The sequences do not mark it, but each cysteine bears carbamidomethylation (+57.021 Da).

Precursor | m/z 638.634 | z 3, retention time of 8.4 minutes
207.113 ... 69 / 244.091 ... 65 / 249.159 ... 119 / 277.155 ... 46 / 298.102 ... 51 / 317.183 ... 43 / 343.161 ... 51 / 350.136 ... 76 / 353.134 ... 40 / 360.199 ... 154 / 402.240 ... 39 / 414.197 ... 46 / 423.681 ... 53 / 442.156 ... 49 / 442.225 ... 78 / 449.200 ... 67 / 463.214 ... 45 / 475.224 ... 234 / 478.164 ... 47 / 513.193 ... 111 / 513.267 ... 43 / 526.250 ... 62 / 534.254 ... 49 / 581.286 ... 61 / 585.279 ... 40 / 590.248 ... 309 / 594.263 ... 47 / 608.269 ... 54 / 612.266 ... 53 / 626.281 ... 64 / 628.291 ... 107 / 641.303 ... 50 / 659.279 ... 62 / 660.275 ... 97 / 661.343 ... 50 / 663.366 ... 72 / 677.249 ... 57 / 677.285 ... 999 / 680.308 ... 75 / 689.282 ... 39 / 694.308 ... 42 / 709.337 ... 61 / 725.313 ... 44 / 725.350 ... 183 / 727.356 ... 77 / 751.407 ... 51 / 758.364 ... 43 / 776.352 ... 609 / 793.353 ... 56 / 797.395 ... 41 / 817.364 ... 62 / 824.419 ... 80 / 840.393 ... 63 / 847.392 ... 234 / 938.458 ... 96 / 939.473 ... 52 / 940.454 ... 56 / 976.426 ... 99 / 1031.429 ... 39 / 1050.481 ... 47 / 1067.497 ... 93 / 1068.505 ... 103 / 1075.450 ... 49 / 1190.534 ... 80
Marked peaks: 360.199 = y3; 475.224 = y4; 590.248 = y5; 677.285 = y6; 776.352 = y7; 847.392 = y8; 976.426 = y9; 277.155 = b2; 626.281 = b5; 725.350 = b6; 824.419 = b7; 938.458 = b8; 1067.497 = b9; 659.279 = y6-H2O; 608.269 = b5-H2O; 1050.481 = b9-NH3; 249.159 = a2; 244.091 = internal NE; 343.161 = internal VNE; 350.136 = internal AYD; 414.197 = internal VNEA; 442.225 = internal VVNE; 449.200 = internal AYDV; 513.193 = internal YAYD; 1068.505 = b9 iso1
Ranking:
1. LYAYDVVNEAVSDDANR: 0.99
PTMs: none
Chemical formula: C82H124N22O31
Matched intensity: 65%
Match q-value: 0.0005
Observed mass: 1912.880 Da
Cleavage: one end was not made by the enzyme
Residues the ladder does not order: L1-Y2, A3-D5, A15-R17

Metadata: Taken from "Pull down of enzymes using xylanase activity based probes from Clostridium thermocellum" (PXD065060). The sample analysed here came from Acetivibrio thermocellus DSM 2360. Conditions of this sample: strain: DSM 2360; material: secretome; medium: MTC medium with cellobiose. The enzyme used for digestion was trypsin. Data were collected on timsTOF HT.